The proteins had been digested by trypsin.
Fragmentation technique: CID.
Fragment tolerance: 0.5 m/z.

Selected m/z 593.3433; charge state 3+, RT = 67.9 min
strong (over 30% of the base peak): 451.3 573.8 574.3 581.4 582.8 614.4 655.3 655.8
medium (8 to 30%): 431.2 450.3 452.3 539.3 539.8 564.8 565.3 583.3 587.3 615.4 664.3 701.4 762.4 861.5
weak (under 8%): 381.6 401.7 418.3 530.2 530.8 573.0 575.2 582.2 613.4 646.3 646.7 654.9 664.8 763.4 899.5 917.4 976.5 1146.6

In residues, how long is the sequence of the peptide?
Length: 11 residues.

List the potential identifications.
[TMTpro]-ISGSLVDTSYK[TMTpro] 0.99

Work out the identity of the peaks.
381.6 b5²⁺; 401.7 y4²⁺; 418.3 b1; 431.2 b6²⁺; 450.3 y5-H2O²⁺; 451.3 y1; 452.3 y1 13C; 530.2 b8-H2O²⁺; 539.3 b8²⁺; 565.3 y7²⁺; 573.8 b9-H2O²⁺; 582.8 b9²⁺; 587.3 precursor-H2O³⁺; 614.4 y2; 615.4 y2 13C; 655.3 b10-H2O²⁺; 664.3 b10²⁺; 701.4 y3; 762.4 b5; 763.4 b5 13C; 861.5 b6; 899.5 y5-H2O; 917.4 y5; 976.5 b7; 1146.6 b9-H2O

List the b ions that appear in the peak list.
b1, b5, b6, b7, b8, b9 and b10.